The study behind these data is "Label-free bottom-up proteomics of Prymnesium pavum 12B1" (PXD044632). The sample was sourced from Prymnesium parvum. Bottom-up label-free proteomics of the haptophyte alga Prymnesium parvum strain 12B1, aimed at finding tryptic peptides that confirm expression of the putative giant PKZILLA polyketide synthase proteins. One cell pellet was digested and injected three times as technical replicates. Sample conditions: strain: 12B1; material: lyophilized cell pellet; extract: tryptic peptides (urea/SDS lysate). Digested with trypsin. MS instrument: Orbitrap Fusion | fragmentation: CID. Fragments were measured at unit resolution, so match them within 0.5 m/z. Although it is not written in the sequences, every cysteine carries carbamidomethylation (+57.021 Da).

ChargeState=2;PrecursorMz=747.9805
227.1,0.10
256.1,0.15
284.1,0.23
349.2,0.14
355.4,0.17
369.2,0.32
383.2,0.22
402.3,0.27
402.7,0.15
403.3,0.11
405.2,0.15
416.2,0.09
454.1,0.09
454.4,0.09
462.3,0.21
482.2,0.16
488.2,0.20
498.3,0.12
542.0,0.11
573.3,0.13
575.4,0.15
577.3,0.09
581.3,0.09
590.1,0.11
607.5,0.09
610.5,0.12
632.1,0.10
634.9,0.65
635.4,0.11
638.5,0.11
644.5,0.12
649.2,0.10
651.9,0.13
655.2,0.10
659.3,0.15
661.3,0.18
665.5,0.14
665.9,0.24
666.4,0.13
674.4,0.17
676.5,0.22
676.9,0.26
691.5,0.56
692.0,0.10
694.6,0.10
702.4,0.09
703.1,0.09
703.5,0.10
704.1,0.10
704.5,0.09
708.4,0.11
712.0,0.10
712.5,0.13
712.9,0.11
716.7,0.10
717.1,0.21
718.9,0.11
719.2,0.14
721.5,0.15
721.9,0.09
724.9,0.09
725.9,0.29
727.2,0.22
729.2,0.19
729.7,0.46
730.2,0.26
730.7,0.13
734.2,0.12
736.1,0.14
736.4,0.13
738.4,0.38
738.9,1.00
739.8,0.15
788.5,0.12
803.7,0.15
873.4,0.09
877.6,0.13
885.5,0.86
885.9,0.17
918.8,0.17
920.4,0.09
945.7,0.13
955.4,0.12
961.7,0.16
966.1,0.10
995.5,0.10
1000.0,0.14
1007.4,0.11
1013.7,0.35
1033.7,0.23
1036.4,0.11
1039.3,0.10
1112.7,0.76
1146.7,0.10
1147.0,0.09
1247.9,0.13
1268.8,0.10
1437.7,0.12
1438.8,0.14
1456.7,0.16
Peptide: IIGVVKPNLVLTTK
Probability: 0.98
Mods: none
Calculated mass: 1493.9545 Da
Error: -5.4 ppm
Matched intensity: 35%
Backbone bonds with an ion: 11 of 13
Protein match: Uncharacterized protein (AB1Y20_001099, A0AB34KAA6)
Protein positions: 904-917
Protein's organism: Prymnesium parvum
Precursor neutral mass: 1493.946 Da
Peak assignments:
mz,ion
227.1,b2
284.1,b3
349.2,y3
383.2,b4
454.4,a5
462.3,y4
482.2,b5
610.5,b6
634.9,y12²⁺
674.4,y6
691.5,y13²⁺
738.9,p-H2O²⁺
788.5,y7
885.5,y8
1013.7,y9
1033.7,b10
1112.7,y10
1146.7,b11
1247.9,b12
1268.8,y12